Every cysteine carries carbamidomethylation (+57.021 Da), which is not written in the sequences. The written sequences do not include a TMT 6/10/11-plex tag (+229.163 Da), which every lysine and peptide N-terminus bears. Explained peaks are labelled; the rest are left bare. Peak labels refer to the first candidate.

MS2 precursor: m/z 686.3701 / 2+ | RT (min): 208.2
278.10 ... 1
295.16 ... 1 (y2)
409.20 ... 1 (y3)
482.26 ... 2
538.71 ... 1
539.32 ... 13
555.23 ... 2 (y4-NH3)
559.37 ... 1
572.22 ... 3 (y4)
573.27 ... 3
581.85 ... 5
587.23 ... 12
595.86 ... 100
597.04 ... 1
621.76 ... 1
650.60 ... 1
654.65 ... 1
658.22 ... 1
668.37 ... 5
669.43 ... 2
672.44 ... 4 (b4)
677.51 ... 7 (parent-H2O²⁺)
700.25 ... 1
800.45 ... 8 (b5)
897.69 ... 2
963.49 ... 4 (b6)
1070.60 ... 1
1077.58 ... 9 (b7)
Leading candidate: DLTLQYNIY, 0.99
Mods: only the fixed ones
Chemical formula: C61[13C]4H99N12[15N]O19
Mass error: -2.1 ppm
Matched intensity: 20%
Backbone bonds with an ion: 4 of 8
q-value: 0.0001
Neutral mass: 1370.726 Da
Termini: one end was not made by the enzyme
Stretches of unproven order: D1-L4, I8-Y9

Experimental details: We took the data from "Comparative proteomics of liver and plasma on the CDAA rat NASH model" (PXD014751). Species of origin: Rattus norvegicus. Sample details: strain: Han Wistar (RjHan:WI); time: 12 weeks on diet; diet: CDAA and CSAA animals mixed in one TMT plex. The peptides come from proteins digested with trypsin. The measurements used Orbitrap Fusion Lumos as the mass spectrometer and CID for fragmentation. MS2 resolution: low (0.5 m/z tolerance).